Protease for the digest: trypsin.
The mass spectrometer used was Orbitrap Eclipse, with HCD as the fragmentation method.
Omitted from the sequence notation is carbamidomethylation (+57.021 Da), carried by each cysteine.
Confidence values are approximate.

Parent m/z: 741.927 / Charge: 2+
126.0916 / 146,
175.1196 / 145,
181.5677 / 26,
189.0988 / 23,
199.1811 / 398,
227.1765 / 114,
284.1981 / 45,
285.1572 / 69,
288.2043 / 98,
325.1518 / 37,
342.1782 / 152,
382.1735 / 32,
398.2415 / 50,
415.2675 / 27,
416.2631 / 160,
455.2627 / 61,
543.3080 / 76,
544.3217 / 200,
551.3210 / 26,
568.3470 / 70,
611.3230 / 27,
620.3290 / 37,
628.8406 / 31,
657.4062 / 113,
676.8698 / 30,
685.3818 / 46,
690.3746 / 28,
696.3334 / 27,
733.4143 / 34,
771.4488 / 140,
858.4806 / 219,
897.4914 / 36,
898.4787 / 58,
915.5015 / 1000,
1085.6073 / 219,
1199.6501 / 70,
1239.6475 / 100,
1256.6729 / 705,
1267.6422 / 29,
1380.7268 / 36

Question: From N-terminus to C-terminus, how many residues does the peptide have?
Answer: A total of 13 residues.

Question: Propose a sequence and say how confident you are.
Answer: LIGNK(ac)GSNLQQIR
Probability correct: 99%
Other candidates: none

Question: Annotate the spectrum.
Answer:
ion	m/z
imm K(ac)-NH3	126.0916
y1	175.1196
a2	199.1811
b2	227.1765
b3	284.1981
internal NK(ac)	285.1572
y2	288.2043
internal GNK(ac)	342.1782
b4	398.2415
y3	416.2631
internal IGNK(ac)	455.2627
y9(2+)	543.3080
y4	544.3217
b5-NH3	551.3210
b5	568.3470
y11-NH3(2+)	620.3290
y11(2+)	628.8406
y5	657.4062
y12-NH3(2+)	676.8698
y12(2+)	685.3818
precursor-NH3(2+)	733.4143
y6	771.4488
y7	858.4806
y8-H2O	897.4914
y8-NH3	898.4787
y8	915.5015
y9	1085.6073
y10	1199.6501
y11-NH3	1239.6475
y11	1256.6729

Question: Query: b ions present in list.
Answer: b2, b3, b4 and b5.

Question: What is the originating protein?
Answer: Protein SCP160 (SCP160, P06105), residues 649 to 661.

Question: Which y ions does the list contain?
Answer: y1, y2, y3, y4, y5, y6, y7, y8, y9, y10, y11 and y12.

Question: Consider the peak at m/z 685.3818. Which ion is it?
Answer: Ion y12(2+) is the peak at m/z 685.3818: the last 12 residues (IGNKGSNLQQIR), charge 2+.